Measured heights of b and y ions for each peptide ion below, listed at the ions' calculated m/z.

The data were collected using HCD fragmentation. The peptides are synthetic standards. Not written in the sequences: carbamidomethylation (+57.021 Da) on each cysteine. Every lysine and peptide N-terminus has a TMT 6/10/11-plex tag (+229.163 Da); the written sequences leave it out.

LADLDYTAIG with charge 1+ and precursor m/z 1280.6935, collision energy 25
343.254 24 b1
414.291 24 b2
529.318 83 b3
642.402 28 b4
757.429 100 b5
920.493 29 b6
1021.540 22 b7
1092.578 23 b8
1205.661 7 b9

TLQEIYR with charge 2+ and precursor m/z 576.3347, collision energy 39
175.119 70 y1
331.218 24 b1
338.182 8 y2
444.302 28 b2
451.266 27 y3
572.361 44 b3
580.309 6 y4
701.403 100 b4
708.367 8 y5
814.487 31 b5
821.452 20 y6
977.551 14 b6

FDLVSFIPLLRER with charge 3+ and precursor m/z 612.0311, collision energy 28
175.119 33 y1
392.245 67 y6^2
492.266 17 b2
605.350 17 b3
671.914 33 y11^2
704.418 17 b4
783.484 100 y6
791.450 50 b5
830.487 50 b12^2
938.518 50 b6
1051.603 17 b7